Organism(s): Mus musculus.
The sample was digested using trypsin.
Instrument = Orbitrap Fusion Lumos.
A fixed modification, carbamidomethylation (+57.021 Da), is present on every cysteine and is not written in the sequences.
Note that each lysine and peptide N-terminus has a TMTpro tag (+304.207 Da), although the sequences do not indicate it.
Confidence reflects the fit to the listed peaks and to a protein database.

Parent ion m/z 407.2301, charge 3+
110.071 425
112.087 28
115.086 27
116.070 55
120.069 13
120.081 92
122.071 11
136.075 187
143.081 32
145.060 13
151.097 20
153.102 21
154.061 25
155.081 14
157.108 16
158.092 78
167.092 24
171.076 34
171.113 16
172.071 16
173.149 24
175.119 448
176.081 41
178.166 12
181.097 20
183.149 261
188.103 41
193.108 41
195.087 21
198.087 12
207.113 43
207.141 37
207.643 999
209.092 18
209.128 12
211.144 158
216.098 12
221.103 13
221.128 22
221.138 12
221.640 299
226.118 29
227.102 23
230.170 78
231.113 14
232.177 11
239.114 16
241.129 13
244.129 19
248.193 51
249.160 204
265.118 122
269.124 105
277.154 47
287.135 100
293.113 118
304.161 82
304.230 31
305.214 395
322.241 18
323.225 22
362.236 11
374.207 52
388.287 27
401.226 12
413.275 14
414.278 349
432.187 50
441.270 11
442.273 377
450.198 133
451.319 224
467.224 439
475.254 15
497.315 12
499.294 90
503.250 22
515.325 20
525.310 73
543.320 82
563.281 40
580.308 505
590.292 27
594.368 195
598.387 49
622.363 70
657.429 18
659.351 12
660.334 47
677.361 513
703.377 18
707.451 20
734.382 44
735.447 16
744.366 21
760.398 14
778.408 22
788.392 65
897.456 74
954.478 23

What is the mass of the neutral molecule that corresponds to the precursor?
1218.668 Da; that is (m/z − 1.00728) times 3.

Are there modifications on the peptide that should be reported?
No modifications to list.

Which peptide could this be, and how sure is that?
HTPLYER
Confidence in the match: 99%

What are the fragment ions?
[(677.361, "y5"), (580.308, "y4"), (175.119, "y1"), (467.224, "y3"), (110.071, "Imm-H"), (305.214, "tag ion"), (442.273, "b1"), (414.278, "a1"), (221.640, "b1(2+)"), (183.149, "int PL-CO"), (249.160, "int LY-CO"), (136.075, "Imm-Y"), (211.144, "int PL"), (450.198, "y3-NH3"), (265.118, "int YE-CO"), (293.113, "int YE"), (287.135, "y2-NH3"), (543.320, "b2"), (304.161, "y2"), (158.092, "y1-NH3"), (525.310, "b2-H2O"), (622.363, "b3-H2O"), (374.207, "int PLY"), (277.154, "int LY"), (660.334, "y5-NH3"), (563.281, "y4-NH3"), (112.087, "Imm-R-NH3"), (778.408, "y6"), (503.250, "int PLYE"), (515.325, "a2"), (735.447, "b4-H2O"), (157.108, "y1-H2O"), (475.254, "int TPLY"), (760.398, "y6-H2O"), (659.351, "y5-H2O"), (401.226, "parent-H2O(3+)")]

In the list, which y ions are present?
y1, y2, y3, y4, y5 and y6.

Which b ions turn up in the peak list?
b1 and b2.